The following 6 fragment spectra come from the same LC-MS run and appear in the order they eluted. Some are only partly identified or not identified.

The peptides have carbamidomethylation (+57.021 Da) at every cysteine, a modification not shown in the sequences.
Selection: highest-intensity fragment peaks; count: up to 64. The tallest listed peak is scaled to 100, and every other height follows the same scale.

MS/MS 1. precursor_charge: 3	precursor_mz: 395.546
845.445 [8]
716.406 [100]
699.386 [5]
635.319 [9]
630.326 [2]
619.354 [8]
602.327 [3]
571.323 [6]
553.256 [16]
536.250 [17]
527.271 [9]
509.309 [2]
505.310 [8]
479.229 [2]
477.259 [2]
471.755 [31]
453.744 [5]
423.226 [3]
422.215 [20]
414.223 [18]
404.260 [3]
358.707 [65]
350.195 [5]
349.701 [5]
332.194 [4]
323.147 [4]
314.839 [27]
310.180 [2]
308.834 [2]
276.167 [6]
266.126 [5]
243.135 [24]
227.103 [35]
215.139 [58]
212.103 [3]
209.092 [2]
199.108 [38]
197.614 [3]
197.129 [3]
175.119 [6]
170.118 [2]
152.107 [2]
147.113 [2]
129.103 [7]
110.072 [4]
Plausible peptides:
* LEPEPNTKTR: 99%
Elemental formula: C50H85N15O18
Matched intensity: 80%
Species: Homo sapiens
Residues the ladder does not order: L1-E2
Marked peaks:
845.445 [8] y7
716.406 [100] y6
699.386 [5] y6-NH3
635.319 [9] ?
630.326 [2] ?
619.354 [8] y5
602.327 [3] y5-NH3
571.323 [6] ?
553.256 [16] ?
536.250 [17] ?
527.271 [9] y9-H2O++
509.309 [2] ?
505.310 [8] y4
479.229 [2] ?
477.259 [2] ?
471.755 [31] y8++
453.744 [5] ?
423.226 [3] y7++
422.215 [20] ?
414.223 [18] y7-H2O++
404.260 [3] y3
358.707 [65] y6++
350.195 [5] y6-NH3++
349.701 [5] y6-H2O++
332.194 [4] ?
323.147 [4] ?
314.839 [27] y8+++
310.180 [2] y5++
308.834 [2] ?
276.167 [6] y2
266.126 [5] ?
243.135 [24] b2
227.103 [35] int. EP
215.139 [58] a2
212.103 [3] int. PN
209.092 [2] int. EP-H2O
199.108 [38] int. EP-CO
197.614 [3] ?
197.129 [3] ?
175.119 [6] y1
170.118 [2] ?
152.107 [2] ?
147.113 [2] ?
129.103 [7] ?
110.072 [4] ?

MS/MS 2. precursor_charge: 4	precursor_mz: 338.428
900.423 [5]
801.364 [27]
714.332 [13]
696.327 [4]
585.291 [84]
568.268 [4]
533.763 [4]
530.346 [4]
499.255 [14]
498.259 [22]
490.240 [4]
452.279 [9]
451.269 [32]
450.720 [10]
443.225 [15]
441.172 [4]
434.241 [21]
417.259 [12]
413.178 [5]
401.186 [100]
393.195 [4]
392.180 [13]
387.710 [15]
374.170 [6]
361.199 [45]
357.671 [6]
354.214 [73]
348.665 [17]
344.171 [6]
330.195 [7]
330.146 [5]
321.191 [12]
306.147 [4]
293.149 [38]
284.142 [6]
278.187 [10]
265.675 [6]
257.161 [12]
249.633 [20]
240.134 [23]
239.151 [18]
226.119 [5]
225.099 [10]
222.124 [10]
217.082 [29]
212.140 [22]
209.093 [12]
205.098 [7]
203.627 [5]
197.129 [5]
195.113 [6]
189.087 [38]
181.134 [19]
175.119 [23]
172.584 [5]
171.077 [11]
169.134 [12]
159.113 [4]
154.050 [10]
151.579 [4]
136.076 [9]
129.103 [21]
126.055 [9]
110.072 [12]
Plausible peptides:
* KQPPVSESHWR: 99%
Elemental formula: C60H91N19O17
Matched intensity: 72%
Species: Homo sapiens
Residues the ladder does not order: K1-Q2
Marked peaks:
900.423 [5] ?
801.364 [27] y6
714.332 [13] y5
696.327 [4] y5-H2O
585.291 [84] y4
568.268 [4] y4-NH3
533.763 [4] ?
530.346 [4] ?
499.255 [14] ?
498.259 [22] y3
490.240 [4] y8-H2O++
452.279 [9] ?
451.269 [32] b4
450.720 [10] y7++
443.225 [15] ?
441.172 [4] int. SESH
434.241 [21] b4-NH3
417.259 [12] ?
413.178 [5] ?
401.186 [100] y6++
393.195 [4] ?
392.180 [13] y6-H2O++
387.710 [15] ?
374.170 [6] ?
361.199 [45] y2
357.671 [6] y5++
354.214 [73] b3
348.665 [17] y5-H2O++
344.171 [6] y2-NH3
330.195 [7] ?
330.146 [5] ?
321.191 [12] ?
306.147 [4] ?
293.149 [38] y4++
284.142 [6] y4-H2O++
278.187 [10] ?
265.675 [6] ?
257.161 [12] b2
249.633 [20] y3++
240.134 [23] b2-NH3
239.151 [18] b2-H2O
226.119 [5] int. QP
225.099 [10] int. SH
222.124 [10] ?
217.082 [29] int. SE
212.140 [22] ?
209.093 [12] ?
205.098 [7] ?
203.627 [5] ?
197.129 [5] int. PV
195.113 [6] int. PP
189.087 [38] int. SE-CO
181.134 [19] ?
175.119 [23] y1
172.584 [5] ?
171.077 [11] ?
169.134 [12] int. PV-CO
159.113 [4] ?
154.050 [10] ?
151.579 [4] ?
136.076 [9] ?
129.103 [21] ?
126.055 [9] ?
110.072 [12] immonium H

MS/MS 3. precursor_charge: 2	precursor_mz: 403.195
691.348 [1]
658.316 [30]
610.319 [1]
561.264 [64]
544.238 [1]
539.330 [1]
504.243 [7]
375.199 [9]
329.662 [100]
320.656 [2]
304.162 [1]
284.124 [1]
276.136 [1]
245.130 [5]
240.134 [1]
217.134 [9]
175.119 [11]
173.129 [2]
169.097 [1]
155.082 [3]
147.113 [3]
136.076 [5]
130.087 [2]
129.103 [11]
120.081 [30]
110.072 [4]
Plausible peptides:
* FPGEAER: 99%
Elemental formula: C35H52N10O12
Matched intensity: 89%
Species: Homo sapiens
Residues the ladder does not order: none
Marked peaks:
691.348 [1] ?
658.316 [30] y6
610.319 [1] ?
561.264 [64] y5
544.238 [1] y5-NH3
539.330 [1] ?
504.243 [7] y4
375.199 [9] y3
329.662 [100] y6++
320.656 [2] y6-H2O++
304.162 [1] y2
284.124 [1] int. PGE
276.136 [1] ?
245.130 [5] b2
240.134 [1] ?
217.134 [9] a2
175.119 [11] y1
173.129 [2] ?
169.097 [1] ?
155.082 [3] int. PG
147.113 [3] ?
136.076 [5] ?
130.087 [2] ?
129.103 [11] ?
120.081 [30] immonium F
110.072 [4] ?

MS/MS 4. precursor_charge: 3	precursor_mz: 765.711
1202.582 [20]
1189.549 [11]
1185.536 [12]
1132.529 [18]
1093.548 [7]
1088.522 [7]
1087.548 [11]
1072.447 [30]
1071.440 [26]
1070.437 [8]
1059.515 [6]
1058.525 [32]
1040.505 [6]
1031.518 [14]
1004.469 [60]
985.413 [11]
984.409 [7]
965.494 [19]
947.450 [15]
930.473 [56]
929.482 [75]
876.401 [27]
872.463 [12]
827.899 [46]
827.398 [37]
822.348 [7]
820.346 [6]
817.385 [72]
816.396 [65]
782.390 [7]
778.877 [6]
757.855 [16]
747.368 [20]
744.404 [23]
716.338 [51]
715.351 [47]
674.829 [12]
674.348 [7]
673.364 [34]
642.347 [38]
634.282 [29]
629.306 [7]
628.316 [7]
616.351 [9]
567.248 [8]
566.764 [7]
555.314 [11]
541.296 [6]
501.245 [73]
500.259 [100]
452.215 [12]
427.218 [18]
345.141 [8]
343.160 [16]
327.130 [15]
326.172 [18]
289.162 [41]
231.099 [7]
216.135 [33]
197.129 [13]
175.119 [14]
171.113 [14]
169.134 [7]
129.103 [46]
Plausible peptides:
* SKPVETPPEQNGTLTSQPN(+0.98)NR: 55%
* SKPVETPPEQN(+0.98)GTLTSQPNNR: 30%
* SKPVETPPEQNGTLTSQ(+0.98)PNNR: 10%
These differ only in where the modification sits.
Species: Homo sapiens
Marked peaks, assuming the first:
1202.582 [20] y11
1189.549 [11] ?
1185.536 [12] y11-NH3
1132.529 [18] ?
1093.548 [7] b10
1088.522 [7] y10
1087.548 [11] ?
1072.447 [30] ?
1071.440 [26] ?
1070.437 [8] ?
1059.515 [6] ?
1058.525 [32] ?
1040.505 [6] y19++
1031.518 [14] y9
1004.469 [60] ?
985.413 [11] ?
984.409 [7] ?
965.494 [19] b9
947.450 [15] ?
930.473 [56] y8
929.482 [75] ?
876.401 [27] ?
872.463 [12] ?
827.899 [46] y15++ isotope
827.398 [37] y15++
822.348 [7] ?
820.346 [6] ?
817.385 [72] y7
816.396 [65] ?
782.390 [7] ?
778.877 [6] y14++
757.855 [16] ?
747.368 [20] ?
744.404 [23] ?
716.338 [51] y6
715.351 [47] ?
674.829 [12] b13-NH3++
674.348 [7] ?
673.364 [34] ?
642.347 [38] b6
634.282 [29] ?
629.306 [7] y5
628.316 [7] ?
616.351 [9] ?
567.248 [8] ?
566.764 [7] ?
555.314 [11] ?
541.296 [6] b5
501.245 [73] y4
500.259 [100] ?
452.215 [12] int. PPEQ
427.218 [18] int. PVET
345.141 [8] ?
343.160 [16] ?
327.130 [15] int. PN(+0.98)N
326.172 [18] int. PVE
289.162 [41] y2
231.099 [7] ?
216.135 [33] b2
197.129 [13] ?
175.119 [14] y1
171.113 [14] ?
169.134 [7] ?
129.103 [46] ?

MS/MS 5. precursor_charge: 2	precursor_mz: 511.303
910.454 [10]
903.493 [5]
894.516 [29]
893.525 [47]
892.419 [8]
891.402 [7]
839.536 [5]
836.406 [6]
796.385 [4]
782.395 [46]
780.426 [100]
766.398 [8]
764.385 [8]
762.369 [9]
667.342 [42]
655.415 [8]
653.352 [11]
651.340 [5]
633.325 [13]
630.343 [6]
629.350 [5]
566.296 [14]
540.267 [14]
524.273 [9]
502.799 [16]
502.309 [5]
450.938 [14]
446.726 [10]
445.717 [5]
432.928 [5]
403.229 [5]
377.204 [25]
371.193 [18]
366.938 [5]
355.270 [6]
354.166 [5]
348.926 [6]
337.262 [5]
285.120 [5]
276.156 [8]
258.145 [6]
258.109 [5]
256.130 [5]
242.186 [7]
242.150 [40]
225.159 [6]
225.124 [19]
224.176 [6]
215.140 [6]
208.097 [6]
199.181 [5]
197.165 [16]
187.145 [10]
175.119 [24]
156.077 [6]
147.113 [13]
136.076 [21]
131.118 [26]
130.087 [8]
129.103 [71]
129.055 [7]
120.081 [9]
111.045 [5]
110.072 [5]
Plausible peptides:
* KLLTYLDR: 99%
Elemental formula: C47H80N12O13
Matched intensity: 34%
Species: Homo sapiens
Residues the ladder does not order: L6-D7
Marked peaks:
910.454 [10] ?
903.493 [5] ?
894.516 [29] ?
893.525 [47] y7
892.419 [8] ?
891.402 [7] ?
839.536 [5] ?
836.406 [6] ?
796.385 [4] ?
782.395 [46] ?
780.426 [100] y6
766.398 [8] ?
764.385 [8] ?
762.369 [9] ?
667.342 [42] y5
655.415 [8] ?
653.352 [11] ?
651.340 [5] ?
633.325 [13] ?
630.343 [6] ?
629.350 [5] ?
566.296 [14] y4
540.267 [14] ?
524.273 [9] ?
502.799 [16] p-NH3++
502.309 [5] p-H2O++
450.938 [14] ?
446.726 [10] ?
445.717 [5] ?
432.928 [5] ?
403.229 [5] y3
377.204 [25] ?
371.193 [18] ?
366.938 [5] ?
355.270 [6] b3
354.166 [5] ?
348.926 [6] ?
337.262 [5] b3-H2O
285.120 [5] ?
276.156 [8] ?
258.145 [6] ?
258.109 [5] ?
256.130 [5] ?
242.186 [7] b2
242.150 [40] ?
225.159 [6] b2-NH3
225.124 [19] ?
224.176 [6] b2-H2O
215.140 [6] ?
208.097 [6] ?
199.181 [5] ?
197.165 [16] ?
187.145 [10] ?
175.119 [24] y1
156.077 [6] ?
147.113 [13] ?
136.076 [21] immonium Y
131.118 [26] ?
130.087 [8] ?
129.103 [71] ?
129.055 [7] ?
120.081 [9] ?
111.045 [5] ?
110.072 [5] ?

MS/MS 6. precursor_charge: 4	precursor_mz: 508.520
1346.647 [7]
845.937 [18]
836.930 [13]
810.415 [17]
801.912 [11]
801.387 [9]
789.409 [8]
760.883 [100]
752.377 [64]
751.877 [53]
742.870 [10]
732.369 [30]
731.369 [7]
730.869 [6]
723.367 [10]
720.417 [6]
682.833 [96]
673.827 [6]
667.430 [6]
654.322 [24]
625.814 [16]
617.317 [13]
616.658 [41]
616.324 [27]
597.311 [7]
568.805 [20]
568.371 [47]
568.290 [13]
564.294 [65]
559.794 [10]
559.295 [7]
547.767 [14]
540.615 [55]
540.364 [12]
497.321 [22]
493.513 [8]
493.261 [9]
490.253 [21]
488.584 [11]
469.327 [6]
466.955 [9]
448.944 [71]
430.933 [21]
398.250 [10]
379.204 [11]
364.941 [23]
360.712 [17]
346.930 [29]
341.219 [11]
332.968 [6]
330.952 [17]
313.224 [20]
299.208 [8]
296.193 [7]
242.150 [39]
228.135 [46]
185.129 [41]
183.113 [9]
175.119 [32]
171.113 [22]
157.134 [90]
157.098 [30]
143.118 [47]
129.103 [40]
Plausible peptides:
* ALGVAVGGGVDGSRDELFRR: 90%
Elemental formula: C86H143N29O28
Matched intensity: 64%
Species: Homo sapiens
Residues the ladder does not order: A1-L2, G8-V10, G12-D15, L17-R19
Marked peaks:
1346.647 [7] ?
845.937 [18] y16++
836.930 [13] y16-H2O++
810.415 [17] y15++
801.912 [11] y15-NH3++
801.387 [9] ?
789.409 [8] ?
760.883 [100] y14++
752.377 [64] y14-NH3++
751.877 [53] y14-H2O++
742.870 [10] ?
732.369 [30] y13++
731.369 [7] ?
730.869 [6] ?
723.367 [10] y13-H2O++
720.417 [6] y5
682.833 [96] ?
673.827 [6] ?
667.430 [6] ?
654.322 [24] ?
625.814 [16] y10++
617.317 [13] ?
616.658 [41] y18+++ isotope
616.324 [27] y18+++
597.311 [7] y17+++
568.805 [20] ?
568.371 [47] ?
568.290 [13] ?
564.294 [65] y16+++
559.794 [10] y9-NH3++
559.295 [7] y9-H2O++
547.767 [14] ?
540.615 [55] y15+++
540.364 [12] ?
497.321 [22] ?
493.513 [8] ?
493.261 [9] ?
490.253 [21] ?
488.584 [11] y13+++
469.327 [6] ?
466.955 [9] ?
448.944 [71] ?
430.933 [21] ?
398.250 [10] ?
379.204 [11] y9+++
364.941 [23] ?
360.712 [17] y5++
346.930 [29] ?
341.219 [11] b4
332.968 [6] ?
330.952 [17] ?
313.224 [20] a4
299.208 [8] ?
296.193 [7] y4++
242.150 [39] b3
228.135 [46] int. GVA
185.129 [41] b2
183.113 [9] ?
175.119 [32] y1
171.113 [22] int. LG
157.134 [90] a2
157.098 [30] int. GV
143.118 [47] int. LG-CO
129.103 [40] int. GV-CO

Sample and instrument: This one is from Homo sapiens. The protein sample was treated with trypsin for digestion. Fragmentation by HCD.